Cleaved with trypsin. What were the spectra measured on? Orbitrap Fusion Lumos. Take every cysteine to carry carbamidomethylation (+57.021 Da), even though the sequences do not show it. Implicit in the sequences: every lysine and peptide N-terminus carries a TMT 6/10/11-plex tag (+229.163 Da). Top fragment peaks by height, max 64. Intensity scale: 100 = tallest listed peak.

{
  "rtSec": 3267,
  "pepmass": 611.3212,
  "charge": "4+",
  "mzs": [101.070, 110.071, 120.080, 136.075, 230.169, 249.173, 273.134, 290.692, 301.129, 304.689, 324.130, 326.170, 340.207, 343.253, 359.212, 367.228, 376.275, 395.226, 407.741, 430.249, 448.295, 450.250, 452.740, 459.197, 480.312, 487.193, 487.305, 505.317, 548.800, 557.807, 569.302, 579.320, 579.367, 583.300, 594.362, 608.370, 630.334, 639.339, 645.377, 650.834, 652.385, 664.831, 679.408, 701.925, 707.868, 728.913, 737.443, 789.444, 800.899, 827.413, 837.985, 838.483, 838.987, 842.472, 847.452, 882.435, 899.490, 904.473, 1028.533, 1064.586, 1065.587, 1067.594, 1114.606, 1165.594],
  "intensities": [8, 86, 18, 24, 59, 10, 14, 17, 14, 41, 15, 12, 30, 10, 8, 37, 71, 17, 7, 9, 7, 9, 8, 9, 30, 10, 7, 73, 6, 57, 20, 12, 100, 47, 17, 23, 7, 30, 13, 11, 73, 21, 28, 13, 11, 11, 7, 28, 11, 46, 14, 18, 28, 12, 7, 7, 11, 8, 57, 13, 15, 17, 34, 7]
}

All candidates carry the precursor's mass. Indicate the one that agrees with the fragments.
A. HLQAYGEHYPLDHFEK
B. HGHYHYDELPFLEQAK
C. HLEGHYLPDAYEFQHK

The answer is HLQAYGEHYPLDHFEK, option A. Matched b and y fragment ions: 27 for A, 3 for B and 3 for C.

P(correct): 0.99
Peak assignments: 376.275 = y1+ +K; 505.317 = y2+ +E; 652.385 = y3+ +F; 789.444 = y4+ +H; 395.226 = y4++; 904.473 = y5+ +D; 452.740 = y5++; 1114.606 = y7+ +PL; 557.807 = y7++; 639.339 = y8++ +Y; 707.868 = y9++ +H; 800.899 = y11++ +GE; 882.435 = y12++ +Y; 367.228 = b1+ +H; 480.312 = b2+ +L; 608.370 = b3+ +Q; 304.689 = b3++; 679.408 = b4+ +A; 340.207 = b4++; 842.472 = b5+ +Y; 899.490 = b6+ +G; 450.250 = b6++; 1028.533 = b7+ +E; 1165.594 = b8+ +H; 583.300 = b8++; 664.831 = b9++ +Y; 827.413 = b12++ +PLD; 487.305 = y2-H2O+; 548.800 = y7-H2O++; 630.334 = y8-H2O++; 273.134 = internal-HY-CO; 301.129 = internal-HY; 324.130 = internal-GEH; 326.170 = internal-PLD; 487.193 = internal-YGEH; 101.070 = imm Q; 110.071 = imm H; 120.080 = imm F; 136.075 = imm Y; 230.169 = cleaved tag